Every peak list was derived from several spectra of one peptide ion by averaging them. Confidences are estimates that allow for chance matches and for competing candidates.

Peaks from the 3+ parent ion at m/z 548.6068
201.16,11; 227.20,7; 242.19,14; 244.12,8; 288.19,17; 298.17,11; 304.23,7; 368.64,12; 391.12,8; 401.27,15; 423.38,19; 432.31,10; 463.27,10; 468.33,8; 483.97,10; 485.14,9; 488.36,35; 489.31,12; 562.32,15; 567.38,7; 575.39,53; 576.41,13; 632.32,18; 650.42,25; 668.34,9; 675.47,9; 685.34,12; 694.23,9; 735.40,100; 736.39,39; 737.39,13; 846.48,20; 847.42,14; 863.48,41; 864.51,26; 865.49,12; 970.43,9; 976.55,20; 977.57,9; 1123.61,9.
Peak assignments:
ion	m/z
y2 +IR	288.19
y3 +I	401.27
y3++	201.16
y4 +S	488.36
y5 +S	575.39
y6 +C[Carbamidomethyl]	735.40
y7 +Q	863.48
y7++	432.31
y8 +L	976.55
y9 +F	1123.61
y9++	562.32
b7	668.34
b8++ +L	391.12
y7-NH3	846.48
y7-H2O++	423.38
b3-H2O	242.19
y4 M+1	489.31
y5 M+1	576.41
y7-NH3 M+1	847.42
y7 M+1	864.51
y8 M+1	977.57
Best hit: ATSSSSFLQC[Carbamidomethyl]SSIIR
How sure: 0.99
Close rivals: none in contention
Modifications: carbamidomethylation on C10 | Theoretical neutral mass: 1642.7985 Da | From protein: Oxygen-insensitive NADPH nitroreductase (nfsA, P17117)

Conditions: The sample analysed here came from Escherichia coli. Spectra were acquired by HCD fragmentation. The fragment scans are low resolution (about ±0.5 m/z).